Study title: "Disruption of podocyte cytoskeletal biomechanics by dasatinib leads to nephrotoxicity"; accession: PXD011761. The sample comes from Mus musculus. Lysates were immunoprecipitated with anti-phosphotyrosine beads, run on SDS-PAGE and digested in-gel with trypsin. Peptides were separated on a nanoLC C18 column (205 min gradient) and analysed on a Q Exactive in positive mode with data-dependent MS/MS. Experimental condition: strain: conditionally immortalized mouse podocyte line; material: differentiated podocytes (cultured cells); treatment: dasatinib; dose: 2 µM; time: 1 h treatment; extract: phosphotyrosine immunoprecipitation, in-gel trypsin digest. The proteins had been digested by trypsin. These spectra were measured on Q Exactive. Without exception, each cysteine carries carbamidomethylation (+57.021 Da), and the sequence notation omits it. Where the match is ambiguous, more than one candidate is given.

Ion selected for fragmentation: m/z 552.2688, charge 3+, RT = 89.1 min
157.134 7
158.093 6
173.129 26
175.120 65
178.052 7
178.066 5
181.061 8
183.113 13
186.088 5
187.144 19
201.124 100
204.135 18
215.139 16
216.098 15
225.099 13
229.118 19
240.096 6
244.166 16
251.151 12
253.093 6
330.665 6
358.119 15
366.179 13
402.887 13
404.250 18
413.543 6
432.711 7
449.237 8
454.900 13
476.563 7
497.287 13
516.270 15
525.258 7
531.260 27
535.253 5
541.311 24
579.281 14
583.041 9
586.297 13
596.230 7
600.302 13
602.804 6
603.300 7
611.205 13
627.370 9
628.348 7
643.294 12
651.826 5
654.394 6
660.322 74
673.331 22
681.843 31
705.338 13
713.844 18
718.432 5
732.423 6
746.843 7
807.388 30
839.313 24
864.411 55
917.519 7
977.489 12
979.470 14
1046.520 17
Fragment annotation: 175.120 is y1 +R | 660.322 is y5 | 330.665 is y5++ | 864.411 is b7 | 432.711 is b7++ | 158.093 is y1-NH3 | 643.294 is y5-NH3
Candidate sequences:
#1 KLAM[Oxidation]QEFMEINER | 85%
#2 none of these | 15%
Modifications: oxidation on M4
Mass error: -0.5 ppm
Matched intensity: 22%
Cleavages seen: 3 of 12
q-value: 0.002
Protein: Serine/threonine-protein kinase MRCK alpha (Cdc42bpa, Q3UU96)
Residues: 573-585
Organism: Mus musculus
Precursor neutral mass: 1653.785 Da
Order taken from the database: K1-F7, E9-E12